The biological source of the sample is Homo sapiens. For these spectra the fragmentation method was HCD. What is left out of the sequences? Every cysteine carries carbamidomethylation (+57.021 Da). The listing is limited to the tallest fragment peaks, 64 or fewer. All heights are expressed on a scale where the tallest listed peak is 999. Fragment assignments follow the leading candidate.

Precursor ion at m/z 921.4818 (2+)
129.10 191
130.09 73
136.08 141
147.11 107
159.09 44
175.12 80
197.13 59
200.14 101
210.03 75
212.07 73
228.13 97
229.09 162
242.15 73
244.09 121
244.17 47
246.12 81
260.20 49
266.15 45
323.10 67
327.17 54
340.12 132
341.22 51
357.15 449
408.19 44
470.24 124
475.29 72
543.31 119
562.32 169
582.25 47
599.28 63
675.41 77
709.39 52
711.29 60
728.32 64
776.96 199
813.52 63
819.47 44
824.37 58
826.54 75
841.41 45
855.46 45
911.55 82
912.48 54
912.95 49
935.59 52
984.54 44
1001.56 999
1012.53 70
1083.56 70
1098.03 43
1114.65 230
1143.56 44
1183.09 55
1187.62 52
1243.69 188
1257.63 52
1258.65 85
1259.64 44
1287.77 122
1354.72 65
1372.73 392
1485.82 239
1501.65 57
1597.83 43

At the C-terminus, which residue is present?
The residue is lysine (K).

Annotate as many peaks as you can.
147.11,y1 +K
475.29,y4 +SLQ
562.32,y5 +S
675.41,y6 +I
1001.56,y9 +PTQ
1114.65,y10 +L
1243.69,y11 +E
1372.73,y12 +E
1485.82,y13 +I
229.09,b2 +NN
357.15,b3 +Q
470.24,b4 +I
599.28,b5 +E
728.32,b6 +E
841.41,b7 +L
129.10,y1-H2O
130.09,y1-NH3
984.54,y9-NH3
1354.72,y12-H2O
855.46,y15-H2O++
212.07,b2-NH3
340.12,b3-NH3
582.25,b5-NH3
711.29,b6-NH3
824.37,b7-NH3
912.48,precursor-H2O++
242.15,int(QI)
327.17,int(PTQ)

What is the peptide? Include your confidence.
* NNQIEELPTQISSLQK (confidence 98%)

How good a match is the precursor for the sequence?
The theoretical m/z is 921.4838, which gives an error of -2.2 ppm.

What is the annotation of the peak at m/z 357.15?
m/z 357.15 is due to b3, that is, the first 3 residues (NNQ), charge 1+.

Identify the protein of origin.
Ras suppressor protein 1 (RSU1, Q15404), residues 72 to 87.

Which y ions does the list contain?
y1, y4, y5, y6, y9, y10, y11, y12 and y13.